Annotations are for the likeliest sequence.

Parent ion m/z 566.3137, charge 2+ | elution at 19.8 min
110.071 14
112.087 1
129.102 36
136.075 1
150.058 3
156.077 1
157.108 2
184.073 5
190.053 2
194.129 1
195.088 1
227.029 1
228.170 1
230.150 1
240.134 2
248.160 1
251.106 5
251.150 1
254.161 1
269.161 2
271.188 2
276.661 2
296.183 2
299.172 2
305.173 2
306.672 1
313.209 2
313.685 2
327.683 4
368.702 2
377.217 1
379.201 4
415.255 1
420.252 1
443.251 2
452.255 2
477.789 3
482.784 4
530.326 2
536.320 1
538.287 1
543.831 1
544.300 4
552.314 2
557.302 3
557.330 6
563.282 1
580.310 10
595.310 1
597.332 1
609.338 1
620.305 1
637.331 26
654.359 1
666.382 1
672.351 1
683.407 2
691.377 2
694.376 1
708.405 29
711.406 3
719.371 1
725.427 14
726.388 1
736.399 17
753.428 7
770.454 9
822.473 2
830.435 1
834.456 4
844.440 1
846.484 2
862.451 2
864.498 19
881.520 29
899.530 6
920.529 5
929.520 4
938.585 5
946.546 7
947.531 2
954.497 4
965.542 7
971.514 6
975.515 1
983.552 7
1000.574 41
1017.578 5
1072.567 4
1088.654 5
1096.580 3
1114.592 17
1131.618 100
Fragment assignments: 1131.618 = prec, 881.520 = b7, 637.331 = b5-NH3, 864.498 = b7-NH3, 736.399 = b6-NH3, 725.427 = a6, 110.071 = immonium H, 580.310 = b4-NH3, 753.428 = b6, 965.542 = b8-NH3, 251.106 = y2, 327.683 = b5++, 379.201 = y3, 482.784 = b8-H2O++, 557.302 = prec-H2O++, 150.058 = y1, 443.251 = b3-NH3, 313.209 = b2, 368.702 = b6-NH3++, 296.183 = b2-NH3, 299.172 = b4++, 597.332 = b4, 654.359 = b5, 975.515 = y8, 377.217 = b6++, 112.087 = immonium R-NH3, 672.351 = y6
Candidates, best first: {"RRFHGVKTM": 0.99}
Calculated monoisotopic mass: 1130.6131 Da | Precursor mass error: -0.2 ppm | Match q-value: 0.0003 | Species: Homo sapiens | Measured neutral mass: 1130.613 Da | Residues the ladder does not order: none

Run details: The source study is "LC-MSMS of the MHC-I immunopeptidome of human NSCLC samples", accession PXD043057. The biological material was derived from Homo sapiens. Recorded for this sample: material: lung tumor tissue; clinical group: non-small cell lung carcinoma; extract: MHC class I immunoprecipitation (W6/32), eluted peptides. No protease was added before measurement. The data come from orbitrap.